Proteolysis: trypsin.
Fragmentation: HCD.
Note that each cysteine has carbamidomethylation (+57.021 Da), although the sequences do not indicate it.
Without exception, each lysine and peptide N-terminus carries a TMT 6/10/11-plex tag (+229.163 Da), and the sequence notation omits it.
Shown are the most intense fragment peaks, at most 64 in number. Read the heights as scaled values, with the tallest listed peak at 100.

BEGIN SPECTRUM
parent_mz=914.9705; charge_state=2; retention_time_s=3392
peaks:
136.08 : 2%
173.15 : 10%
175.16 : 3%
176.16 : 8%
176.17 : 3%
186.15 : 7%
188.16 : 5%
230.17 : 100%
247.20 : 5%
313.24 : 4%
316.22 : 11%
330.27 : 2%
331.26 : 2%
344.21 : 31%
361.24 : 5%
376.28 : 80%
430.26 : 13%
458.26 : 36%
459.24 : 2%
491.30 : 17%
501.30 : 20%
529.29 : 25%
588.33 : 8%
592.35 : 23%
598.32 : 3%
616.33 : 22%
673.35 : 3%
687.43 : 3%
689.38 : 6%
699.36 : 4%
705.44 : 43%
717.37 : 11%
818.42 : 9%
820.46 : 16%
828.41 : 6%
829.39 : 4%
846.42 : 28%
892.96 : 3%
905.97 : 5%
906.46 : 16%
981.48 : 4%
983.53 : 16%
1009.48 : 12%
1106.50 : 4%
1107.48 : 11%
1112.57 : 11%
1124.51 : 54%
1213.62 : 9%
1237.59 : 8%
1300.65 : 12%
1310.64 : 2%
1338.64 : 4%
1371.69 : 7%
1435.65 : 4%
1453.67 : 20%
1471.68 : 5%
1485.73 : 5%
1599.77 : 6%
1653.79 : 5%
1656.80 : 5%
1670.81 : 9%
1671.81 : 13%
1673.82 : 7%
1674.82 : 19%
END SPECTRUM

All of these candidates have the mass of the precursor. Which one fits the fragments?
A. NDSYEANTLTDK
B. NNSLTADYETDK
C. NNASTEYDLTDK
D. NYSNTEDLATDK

Answer: C
Ion types: b and y; matched: 11 for A, 10 for B, 22 for C and 8 for D.

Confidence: confident, 99%
Matched peaks:
136.08  imm(Y)
230.17  whole tag
316.22  a1+
344.21  b1+
376.28  y1+
430.26  a2+
458.26  b2+
491.30  y2+
501.30  a3+
529.29  b3+
588.33  a4+
592.35  y3+
598.32  b4-H2O+
616.33  b4+
687.43  y4-H2O+
689.38  a5+
699.36  b5-H2O+
705.44  y4+
717.37  b5+
818.42  a6+
820.46  y5+
828.41  b6-H2O+
829.39  b6-NH3+
846.42  b6+
905.97  precursor-H2O++
906.46  precursor-NH3++
981.48  a7+
983.53  y6+
1009.48  b7+
1106.50  b8-H2O+
1107.48  b8-NH3+
1112.57  y7+
1124.51  b8+
1213.62  y8+
1237.59  b9+
1300.65  y9+
1338.64  b10+
1371.69  y10+
1435.65  b11-H2O+
1453.67  b11+
1485.73  y11+